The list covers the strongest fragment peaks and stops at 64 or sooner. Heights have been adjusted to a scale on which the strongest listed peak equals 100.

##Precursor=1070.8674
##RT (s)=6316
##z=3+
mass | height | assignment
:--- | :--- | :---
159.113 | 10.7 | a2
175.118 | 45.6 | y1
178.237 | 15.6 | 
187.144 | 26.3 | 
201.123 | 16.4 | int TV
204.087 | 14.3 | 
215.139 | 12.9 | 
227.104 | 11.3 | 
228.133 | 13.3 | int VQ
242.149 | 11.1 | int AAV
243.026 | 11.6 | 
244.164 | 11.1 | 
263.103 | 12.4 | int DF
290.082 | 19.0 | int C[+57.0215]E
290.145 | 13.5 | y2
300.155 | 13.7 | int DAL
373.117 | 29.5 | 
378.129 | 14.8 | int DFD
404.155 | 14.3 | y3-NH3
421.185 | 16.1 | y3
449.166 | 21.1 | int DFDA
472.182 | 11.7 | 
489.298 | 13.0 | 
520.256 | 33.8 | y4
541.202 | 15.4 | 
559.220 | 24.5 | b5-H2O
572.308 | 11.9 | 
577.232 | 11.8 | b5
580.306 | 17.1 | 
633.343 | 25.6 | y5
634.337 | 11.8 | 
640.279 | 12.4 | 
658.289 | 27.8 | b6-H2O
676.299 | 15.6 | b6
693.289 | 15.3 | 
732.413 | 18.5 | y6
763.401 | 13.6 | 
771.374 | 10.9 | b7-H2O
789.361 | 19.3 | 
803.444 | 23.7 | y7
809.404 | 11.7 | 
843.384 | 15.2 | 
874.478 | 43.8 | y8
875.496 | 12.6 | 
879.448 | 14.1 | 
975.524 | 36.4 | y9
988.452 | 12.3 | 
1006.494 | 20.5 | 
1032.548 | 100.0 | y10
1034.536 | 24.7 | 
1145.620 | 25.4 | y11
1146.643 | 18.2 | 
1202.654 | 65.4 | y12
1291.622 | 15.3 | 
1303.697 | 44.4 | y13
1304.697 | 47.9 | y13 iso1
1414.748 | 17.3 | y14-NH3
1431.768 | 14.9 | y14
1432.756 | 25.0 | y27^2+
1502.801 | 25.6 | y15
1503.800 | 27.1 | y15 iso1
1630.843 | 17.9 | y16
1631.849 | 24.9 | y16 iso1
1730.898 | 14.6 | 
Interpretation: SVC[+57.0215]ETVLMDFDALVQAQTGLGTAAVIVMDR, confident
Mods: carbamidomethylation on C3; Mass error: +1.0 ppm; Intensity explained: 68%; Bond coverage: 19 of 29; Species: Mus musculus; Neutral mass: 3209.580 Da

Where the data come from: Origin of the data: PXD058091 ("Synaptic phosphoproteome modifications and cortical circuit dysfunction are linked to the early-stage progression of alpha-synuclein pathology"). Sampled organism(s): Mus musculus. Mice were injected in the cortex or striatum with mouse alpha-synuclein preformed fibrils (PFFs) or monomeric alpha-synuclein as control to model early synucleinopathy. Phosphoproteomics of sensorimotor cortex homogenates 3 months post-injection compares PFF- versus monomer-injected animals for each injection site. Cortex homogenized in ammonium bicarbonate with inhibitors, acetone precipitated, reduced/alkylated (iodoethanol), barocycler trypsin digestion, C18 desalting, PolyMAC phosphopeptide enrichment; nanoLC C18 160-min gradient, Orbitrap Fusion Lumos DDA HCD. Sample conditions: strain: C57; material: sensorimotor cortex homogenate; treatment: alpha-synuclein preformed fibrils; time: 3 months post-injection; extract: phosphopeptide enrichment (PolyMAC). Proteolysis was carried out with trypsin. Data were collected with HCD fragmentation on Orbitrap Fusion Lumos.